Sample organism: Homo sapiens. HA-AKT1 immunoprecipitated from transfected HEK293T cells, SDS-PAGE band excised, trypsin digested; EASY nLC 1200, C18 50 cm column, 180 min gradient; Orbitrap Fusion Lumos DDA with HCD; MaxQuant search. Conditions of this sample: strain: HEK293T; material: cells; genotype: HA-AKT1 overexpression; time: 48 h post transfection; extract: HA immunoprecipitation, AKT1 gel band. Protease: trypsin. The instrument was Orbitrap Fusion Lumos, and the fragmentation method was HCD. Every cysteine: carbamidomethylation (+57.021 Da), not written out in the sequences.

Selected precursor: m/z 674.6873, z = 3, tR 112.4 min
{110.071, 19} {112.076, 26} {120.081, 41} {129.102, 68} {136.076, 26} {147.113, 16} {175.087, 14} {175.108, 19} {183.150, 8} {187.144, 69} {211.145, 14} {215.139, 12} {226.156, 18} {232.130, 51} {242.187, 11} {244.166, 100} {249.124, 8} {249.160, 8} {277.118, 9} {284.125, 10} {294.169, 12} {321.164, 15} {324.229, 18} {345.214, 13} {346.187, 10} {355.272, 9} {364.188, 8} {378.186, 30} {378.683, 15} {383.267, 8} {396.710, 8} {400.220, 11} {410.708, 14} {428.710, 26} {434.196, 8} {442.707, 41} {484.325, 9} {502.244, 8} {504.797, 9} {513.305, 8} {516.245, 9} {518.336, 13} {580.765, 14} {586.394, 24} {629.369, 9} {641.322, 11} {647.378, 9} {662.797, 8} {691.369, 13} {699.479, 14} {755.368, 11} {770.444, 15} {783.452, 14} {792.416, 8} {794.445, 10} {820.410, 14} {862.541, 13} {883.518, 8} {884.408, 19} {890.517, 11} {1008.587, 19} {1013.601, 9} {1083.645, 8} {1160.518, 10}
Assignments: none
Likeliest peptide: unknown
Neutral mass: 2021.040 Da